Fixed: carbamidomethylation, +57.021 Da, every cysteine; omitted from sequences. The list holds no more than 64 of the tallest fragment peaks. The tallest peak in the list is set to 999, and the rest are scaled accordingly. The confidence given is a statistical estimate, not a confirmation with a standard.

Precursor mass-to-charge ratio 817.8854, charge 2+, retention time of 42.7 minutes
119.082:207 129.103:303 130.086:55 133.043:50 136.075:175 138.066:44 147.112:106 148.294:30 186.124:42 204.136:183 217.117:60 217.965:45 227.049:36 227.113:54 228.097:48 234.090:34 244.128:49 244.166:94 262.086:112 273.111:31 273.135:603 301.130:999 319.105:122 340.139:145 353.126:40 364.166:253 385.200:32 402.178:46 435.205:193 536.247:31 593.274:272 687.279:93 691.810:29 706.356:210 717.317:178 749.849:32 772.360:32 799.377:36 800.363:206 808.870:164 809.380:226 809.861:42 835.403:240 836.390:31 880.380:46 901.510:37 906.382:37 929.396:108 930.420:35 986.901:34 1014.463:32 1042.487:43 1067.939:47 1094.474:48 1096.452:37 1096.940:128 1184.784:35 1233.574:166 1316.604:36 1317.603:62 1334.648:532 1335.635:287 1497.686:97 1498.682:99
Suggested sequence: HYTGNNIELGTACGK
How sure: very high
Modifications: only the fixed ones
Precursor mass error: +2.7 ppm
Explained intensity: 70%
From protein: Large ribosomal subunit protein eL30 (NEMVEDRAFT_v1g180772, A7RQD8)
Residues: 73-87
Protein's organism: Nematostella vectensis
Measured neutral mass: 1633.756 Da
Termini: one end was not made by the enzyme
Labelled peaks: 301.130 (b2), 273.135 (a2), 1334.648 (y13), 129.103 (y1-18), 593.274 (y6), 364.166 (y3), 835.403 (y8), 809.380 (prec-17^2), 706.356 (y7), 800.363 (b7), 435.205 (y4), 204.136 (y2), 136.075 (imm(Y)), 1233.574 (y12), 808.870 (prec-18^2), 929.396 (b8), 147.112 (y1), 1498.682 (y14 iso1), 1497.686 (y14), 687.279 (b6), 1317.603 (y13-17), 130.086 (y1-17), 133.043 (imm(C(cam))), 402.178 (b3), 1042.487 (b9), 186.124 (y2-18), 1316.604 (y13-18), 536.247 (y5)

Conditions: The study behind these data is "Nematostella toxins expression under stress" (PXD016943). Organism of origin: Nematostella vectensis. Sample conditions: material: whole polyps (3 females pooled); strain: North Carolina population; treatment: control (20 °C, normal conditions). Digestion protease: trypsin. Instrument and fragmentation method: Q Exactive, HCD.